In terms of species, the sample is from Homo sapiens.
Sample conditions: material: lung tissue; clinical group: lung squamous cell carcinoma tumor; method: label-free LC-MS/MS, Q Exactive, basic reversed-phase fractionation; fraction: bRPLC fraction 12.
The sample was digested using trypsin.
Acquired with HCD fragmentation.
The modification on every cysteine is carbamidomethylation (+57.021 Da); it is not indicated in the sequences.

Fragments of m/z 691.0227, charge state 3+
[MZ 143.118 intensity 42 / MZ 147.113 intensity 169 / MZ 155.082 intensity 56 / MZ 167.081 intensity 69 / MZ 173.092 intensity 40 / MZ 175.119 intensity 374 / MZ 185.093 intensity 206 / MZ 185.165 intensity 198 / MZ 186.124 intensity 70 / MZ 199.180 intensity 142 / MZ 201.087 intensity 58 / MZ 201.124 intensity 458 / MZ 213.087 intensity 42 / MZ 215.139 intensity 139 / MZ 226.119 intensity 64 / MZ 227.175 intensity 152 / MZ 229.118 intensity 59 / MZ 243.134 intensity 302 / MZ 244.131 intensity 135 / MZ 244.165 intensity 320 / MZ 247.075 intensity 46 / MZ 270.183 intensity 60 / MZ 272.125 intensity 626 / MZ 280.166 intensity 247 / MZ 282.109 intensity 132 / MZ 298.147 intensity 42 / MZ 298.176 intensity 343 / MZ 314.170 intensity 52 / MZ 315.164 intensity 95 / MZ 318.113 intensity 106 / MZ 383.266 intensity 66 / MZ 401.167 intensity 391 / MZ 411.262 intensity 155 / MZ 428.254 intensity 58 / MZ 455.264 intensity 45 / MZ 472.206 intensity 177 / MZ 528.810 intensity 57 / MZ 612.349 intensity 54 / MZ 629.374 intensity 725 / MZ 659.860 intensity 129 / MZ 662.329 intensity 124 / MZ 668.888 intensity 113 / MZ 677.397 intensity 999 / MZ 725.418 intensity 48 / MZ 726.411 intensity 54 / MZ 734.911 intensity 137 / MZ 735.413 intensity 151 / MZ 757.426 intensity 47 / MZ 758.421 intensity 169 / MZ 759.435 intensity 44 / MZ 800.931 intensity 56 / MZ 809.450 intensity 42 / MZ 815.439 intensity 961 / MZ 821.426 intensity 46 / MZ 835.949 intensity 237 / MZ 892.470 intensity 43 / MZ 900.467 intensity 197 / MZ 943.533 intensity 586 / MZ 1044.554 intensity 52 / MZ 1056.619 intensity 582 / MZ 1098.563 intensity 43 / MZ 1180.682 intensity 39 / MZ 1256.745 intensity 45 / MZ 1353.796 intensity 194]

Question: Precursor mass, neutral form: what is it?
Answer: In daltons, 2070.046, from (m/z − 1.00728) × 3.

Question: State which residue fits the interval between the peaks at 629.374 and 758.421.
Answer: The separation is 129.047, consistent with glutamate (E) at residue mass 129.043.

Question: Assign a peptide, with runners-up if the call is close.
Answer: (carb)-DIEAMDPSILKGEPATGKR
P(correct): 99%

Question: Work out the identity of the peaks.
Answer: int(AT-H2O) = 155.082; int(PS-H2O) = 167.081; int(AT) = 173.092; y1 = 175.119; int(PS) = 185.093; int(KG) = 186.124; int(IL-CO) = 199.180; int(EA) = 201.087; int(SI) = 201.124; int(DP) = 213.087; int(IE-CO) = 215.139; int(IL) = 227.175; int(IE) = 243.134; a2 = 244.131; int(MD) = 247.075; b2 = 272.125; int(PSI-H2O) = 280.166; int(PSI) = 298.176; int(IEA) = 314.170; int(AMD) = 318.113; b3 = 401.167; int(PSIL) = 411.262; int(LKGE) = 428.254; int(PATGK) = 455.264; b4 = 472.206; y10++ = 528.810; y6-NH3 = 612.349; y6 = 629.374; y13-NH3++ = 668.888; y13++ = 677.397; y14++ = 734.911; y14++ iso1 = 735.413; y7 = 758.421; y8 = 815.439; y16++ = 835.949; y17++ = 900.467; y9 = 943.533; y10 = 1056.619; y12 = 1256.745; y13 = 1353.796

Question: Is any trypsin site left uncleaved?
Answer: 2; cleavage was missed after K11 and K18.